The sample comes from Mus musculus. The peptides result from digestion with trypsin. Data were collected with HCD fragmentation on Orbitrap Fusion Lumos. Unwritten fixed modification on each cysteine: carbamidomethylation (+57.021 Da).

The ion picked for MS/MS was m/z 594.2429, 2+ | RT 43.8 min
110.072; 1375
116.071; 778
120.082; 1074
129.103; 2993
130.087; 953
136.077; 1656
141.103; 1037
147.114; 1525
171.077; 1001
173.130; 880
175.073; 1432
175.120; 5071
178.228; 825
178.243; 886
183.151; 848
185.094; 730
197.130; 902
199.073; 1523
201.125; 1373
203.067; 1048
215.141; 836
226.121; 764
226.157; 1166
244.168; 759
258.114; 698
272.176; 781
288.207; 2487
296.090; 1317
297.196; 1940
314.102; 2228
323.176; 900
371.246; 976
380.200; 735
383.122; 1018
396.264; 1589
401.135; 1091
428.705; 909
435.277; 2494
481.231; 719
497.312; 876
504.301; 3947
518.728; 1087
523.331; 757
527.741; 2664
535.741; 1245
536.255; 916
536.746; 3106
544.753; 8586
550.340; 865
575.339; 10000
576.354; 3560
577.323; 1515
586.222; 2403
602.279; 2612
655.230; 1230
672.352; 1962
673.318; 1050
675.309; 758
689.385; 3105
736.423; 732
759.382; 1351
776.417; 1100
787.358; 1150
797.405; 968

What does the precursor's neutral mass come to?
Result 1186.471 Da; calc: (m/z − 1.00728) × 2.

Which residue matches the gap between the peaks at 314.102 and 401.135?
A gap of 87.033 fits serine (S), residue mass 87.032.

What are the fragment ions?
175.120 -> y_1 +R, 288.207 -> y_2 +L, 435.277 -> y_3 +F, 602.279 -> y_4 +S(+79.97), 673.318 -> y_5 +A, 787.358 -> y_6 +N, 199.073 -> b_2 +(-17.03)-QS, 314.102 -> b_3 +D, 401.135 -> b_4 +S, 586.222 -> b_6 +NA, 504.301 -> y_4-H3PO4, 575.339 -> y_5-H3PO4, 689.385 -> y_6-H3PO4, 776.417 -> y_7-H3PO4, 296.090 -> b_3-H2O, 383.122 -> b_4-H2O, 171.077 -> a_2, 175.073 -> internal-SD-CO, 203.067 -> internal-SD, 120.082 -> immonium F

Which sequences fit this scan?
(-17.03)-QSDSNAS(+79.97)FLR (confidence 0.99)

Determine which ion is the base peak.
m/z 575.339 is assigned as y_5-H3PO4, that is, the last 5 residues (ASFLR), charge 1+ after loss of phosphoric acid.

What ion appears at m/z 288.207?
Identity of m/z 288.207: y_2 - the last 2 residues (LR), charge 1+.

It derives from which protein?
Isoform 2 of Ankyrin-2 (Ank2, Q8C8R3-2), residues 24 to 33; number of other genes with the same peptide: 1.

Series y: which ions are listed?
y1, y2, y3, y4, y5 and y6.